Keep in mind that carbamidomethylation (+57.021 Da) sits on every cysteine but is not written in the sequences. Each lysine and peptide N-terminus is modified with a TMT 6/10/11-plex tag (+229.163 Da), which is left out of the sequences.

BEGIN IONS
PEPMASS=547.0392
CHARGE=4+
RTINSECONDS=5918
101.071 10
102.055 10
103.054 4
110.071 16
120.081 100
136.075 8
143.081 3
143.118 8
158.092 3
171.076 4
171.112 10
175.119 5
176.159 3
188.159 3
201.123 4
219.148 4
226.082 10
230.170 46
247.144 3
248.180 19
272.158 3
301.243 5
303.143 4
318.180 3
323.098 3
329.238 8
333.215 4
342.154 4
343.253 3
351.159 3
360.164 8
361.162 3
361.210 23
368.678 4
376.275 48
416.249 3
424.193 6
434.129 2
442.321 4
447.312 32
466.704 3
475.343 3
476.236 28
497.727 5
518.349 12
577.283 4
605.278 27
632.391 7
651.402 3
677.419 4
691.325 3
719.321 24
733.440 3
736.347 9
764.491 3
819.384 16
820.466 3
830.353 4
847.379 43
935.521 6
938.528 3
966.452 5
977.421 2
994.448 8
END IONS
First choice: no peptide assigned
Measured neutral mass: 2184.128 Da

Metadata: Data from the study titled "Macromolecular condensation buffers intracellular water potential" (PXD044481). Species of origin: Mus musculus. Experimental condition: material: primary lung fibroblasts; tmt channels: control, hypoosmotic, hyperosmotic, low temperature, high temperature (duplicates) mixed in one run. The digestion used trypsin. Acquisition: HCD on Q Exactive.